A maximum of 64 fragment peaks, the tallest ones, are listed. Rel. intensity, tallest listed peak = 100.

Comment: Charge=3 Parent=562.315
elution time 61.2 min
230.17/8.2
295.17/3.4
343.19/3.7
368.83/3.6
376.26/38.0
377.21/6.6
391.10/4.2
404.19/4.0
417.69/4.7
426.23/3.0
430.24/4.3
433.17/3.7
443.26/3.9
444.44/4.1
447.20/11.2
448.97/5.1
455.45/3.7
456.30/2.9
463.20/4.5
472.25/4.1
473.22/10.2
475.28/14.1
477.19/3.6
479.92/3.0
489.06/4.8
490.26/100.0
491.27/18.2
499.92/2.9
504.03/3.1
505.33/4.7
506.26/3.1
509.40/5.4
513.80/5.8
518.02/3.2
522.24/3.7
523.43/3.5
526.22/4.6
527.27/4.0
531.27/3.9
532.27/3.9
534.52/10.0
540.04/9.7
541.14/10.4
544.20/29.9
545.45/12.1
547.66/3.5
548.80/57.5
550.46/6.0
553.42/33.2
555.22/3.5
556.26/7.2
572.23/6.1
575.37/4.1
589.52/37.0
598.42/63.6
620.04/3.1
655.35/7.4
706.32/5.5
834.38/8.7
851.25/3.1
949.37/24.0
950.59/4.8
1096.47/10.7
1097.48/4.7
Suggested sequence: [TMT6plex]-SLEFQDFVNK[TMT6plex] [99%]
Modifications: a TMT 6/10/11-plex tag on the N-terminus and a TMT 6/10/11-plex tag on K10 | Calculated monoisotopic mass: 1683.9238 Da | Matched intensity: 61% | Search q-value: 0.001 | From protein: Dual specificity mitogen-activated protein kinase kinase 1 (MAP2K1, Q02750) | Precursor neutral mass: 1683.923 Da | Termini: one end was not made by the enzyme | Order taken from the database: S1-L2, E3-F4
Explained peaks:
m/z 376.26: y1
m/z 490.26: y2
m/z 295.17: y3²⁺
m/z 426.23: y5²⁺
m/z 430.24: b2
m/z 706.32: b4
m/z 834.38: b5
m/z 949.37: b6
m/z 475.28: b6²⁺
m/z 1096.47: b7
m/z 548.80: b7²⁺
m/z 598.42: b8²⁺
m/z 655.35: b9²⁺
m/z 472.25: y2-H2O
m/z 473.22: y2-NH3
m/z 531.27: a3
m/z 589.52: y3 or b8-H2O²⁺
m/z 377.21: y1+i
m/z 491.27: y2+i
m/z 1097.48: b7+i

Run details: Species: Homo sapiens. Doxycycline-induced AT1R-APEX cells, biotin-phenol/H2O2 labeling, TCA precipitation, streptavidin enrichment, LysC/trypsin on-bead digestion, SL-TMT labeling and pooling, Sep-Pak C18; Orbitrap Fusion / Fusion Lumos LC-MS/MS. Recorded for this sample: material: cells (streptavidin-enriched proximity-labeled proteins); genotype: doxycycline-inducible AT1R-APEX overexpression; extract: biotin-streptavidin enrichment; method: TMT multiplexed labeling, Orbitrap. Enzymatic digestion was performed using trypsin. Precursor fragmentation: CID. Expect fragment mass errors of up to 0.5 m/z.